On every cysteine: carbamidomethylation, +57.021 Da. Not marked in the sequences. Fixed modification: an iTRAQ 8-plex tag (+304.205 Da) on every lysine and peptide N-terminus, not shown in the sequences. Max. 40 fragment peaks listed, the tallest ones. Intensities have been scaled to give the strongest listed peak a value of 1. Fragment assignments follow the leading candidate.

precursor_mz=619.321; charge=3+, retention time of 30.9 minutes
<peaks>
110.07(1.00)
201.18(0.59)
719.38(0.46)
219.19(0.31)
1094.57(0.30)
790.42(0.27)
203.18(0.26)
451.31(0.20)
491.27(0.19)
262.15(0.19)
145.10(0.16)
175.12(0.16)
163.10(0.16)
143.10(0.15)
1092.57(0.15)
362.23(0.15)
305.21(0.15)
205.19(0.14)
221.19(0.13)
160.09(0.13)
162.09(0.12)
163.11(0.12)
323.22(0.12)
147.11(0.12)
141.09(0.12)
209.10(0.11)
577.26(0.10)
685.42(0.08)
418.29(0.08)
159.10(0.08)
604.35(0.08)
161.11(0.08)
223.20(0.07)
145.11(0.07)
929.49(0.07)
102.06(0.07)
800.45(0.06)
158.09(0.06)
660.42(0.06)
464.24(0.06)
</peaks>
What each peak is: 451.31 is y1 +K | 685.42 is y3 +SF | 800.45 is y4 +D | 929.49 is y5 +E | 362.23 is b1 +G | 491.27 is b2 +E | 604.35 is b3 +I | 719.38 is b4 +D | 790.42 is b5 +A | 464.24 is b6 2+ +H | 102.06 is immonium E | 110.07 is immonium H | 305.21 is whole tag
Sequence: GEIDAHEDSFK
Match confidence: 99%
Mods: only the fixed ones
Elemental formula: C67[13C]14H126N20[15N]2O27
Calculated monoisotopic mass: 1854.9573 Da
Intensity explained: 41%
Backbone bonds with an ion: 9 of 10
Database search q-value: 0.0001
Protein: Spectrin alpha chain, non-erythrocytic 1 (SPTAN1, Q13813)
Organism: Homo sapiens
Order not shown by the fragments: S9-F10

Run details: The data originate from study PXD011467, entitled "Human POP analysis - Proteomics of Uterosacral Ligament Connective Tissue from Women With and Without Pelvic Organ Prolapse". The sample analysed here came from Homo sapiens. Experimental condition: material: uterosacral ligament connective tissue. Digestion enzyme: trypsin. Data were collected on Q Exactive.